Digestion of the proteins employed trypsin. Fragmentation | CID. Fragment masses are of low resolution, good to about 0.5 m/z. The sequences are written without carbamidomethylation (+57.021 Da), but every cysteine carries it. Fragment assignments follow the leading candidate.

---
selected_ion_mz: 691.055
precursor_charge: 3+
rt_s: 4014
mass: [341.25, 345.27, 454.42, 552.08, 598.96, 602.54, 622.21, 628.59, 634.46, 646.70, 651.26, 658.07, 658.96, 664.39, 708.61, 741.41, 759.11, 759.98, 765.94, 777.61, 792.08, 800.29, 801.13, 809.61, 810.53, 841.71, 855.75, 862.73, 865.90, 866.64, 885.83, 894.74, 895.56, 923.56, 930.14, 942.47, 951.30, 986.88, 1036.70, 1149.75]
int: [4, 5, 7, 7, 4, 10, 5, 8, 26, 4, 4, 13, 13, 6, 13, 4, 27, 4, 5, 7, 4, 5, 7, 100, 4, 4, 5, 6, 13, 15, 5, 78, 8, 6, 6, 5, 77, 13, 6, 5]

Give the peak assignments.
552.08: y9²⁺; 602.54: y10²⁺ +T; 708.61: y12²⁺ +VL; 759.11: y13²⁺ +T; 809.61: y14²⁺ +T; 865.90: y15²⁺ +I; 894.74: y16²⁺ +G; 951.30: y17²⁺ +L; 634.46: y17³⁺; 986.88: y18²⁺ +A; 658.07: y18³⁺; 341.25: b4; 454.42: b5 +I; 628.59: y17-H2O³⁺ or a7

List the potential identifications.
VALGITTVLTM[+15.9949]TTINTHLR (99%)

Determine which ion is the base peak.
The peak at m/z 809.61 is y14²⁺: the last 14 residues (TTVLTMTTINTHLR), charge 2+.

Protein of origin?
Gamma-aminobutyric acid receptor subunit beta-2 (Gabrb2, P63137, Mus musculus), residues 275 to 293 (shared; other genes: 4).